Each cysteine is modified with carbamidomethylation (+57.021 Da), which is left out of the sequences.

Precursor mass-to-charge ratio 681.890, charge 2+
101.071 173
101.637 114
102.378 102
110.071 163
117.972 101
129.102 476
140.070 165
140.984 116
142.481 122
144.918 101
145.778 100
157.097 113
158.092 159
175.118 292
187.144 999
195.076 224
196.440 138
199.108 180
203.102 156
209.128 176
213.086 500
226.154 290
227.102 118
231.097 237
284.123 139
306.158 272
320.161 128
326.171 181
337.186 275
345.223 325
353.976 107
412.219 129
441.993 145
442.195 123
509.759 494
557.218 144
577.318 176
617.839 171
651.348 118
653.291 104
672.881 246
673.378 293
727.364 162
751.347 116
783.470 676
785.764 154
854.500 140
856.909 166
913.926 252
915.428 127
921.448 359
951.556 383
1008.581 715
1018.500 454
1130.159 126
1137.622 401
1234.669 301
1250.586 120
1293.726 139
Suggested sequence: KPEGPAPIIDAVR (secure)
Calculated mass: 1361.7667 Da; Bond coverage: 8 of 12; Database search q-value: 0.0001; Measured neutral mass: 1361.765 Da; Residues the ladder does not order: P7-D10, A11-V12
Interpreted peaks: 175.118 -> y1 +R, 345.223 -> y3 +AV, 783.470 -> y7, 854.500 -> y8 +A, 951.556 -> y9 +P, 1008.581 -> y10 +G, 1137.622 -> y11 +E, 1234.669 -> y12 +P, 617.839 -> y12 2+, 226.154 -> b2 +KP, 412.219 -> b4 +EG, 158.092 -> y1-NH3, 209.128 -> b2-NH3, 337.186 -> b3-H2O, 672.881 -> precursor-H2O 2+, 673.378 -> precursor-NH3 2+, 284.123 -> int. PEG

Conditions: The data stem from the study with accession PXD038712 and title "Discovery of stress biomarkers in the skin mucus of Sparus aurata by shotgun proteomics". The specimen is from Sparus aurata. Sample conditions: material: skin mucus; treatment: hypoxia. The protease here was trypsin. The data come from Q Exactive.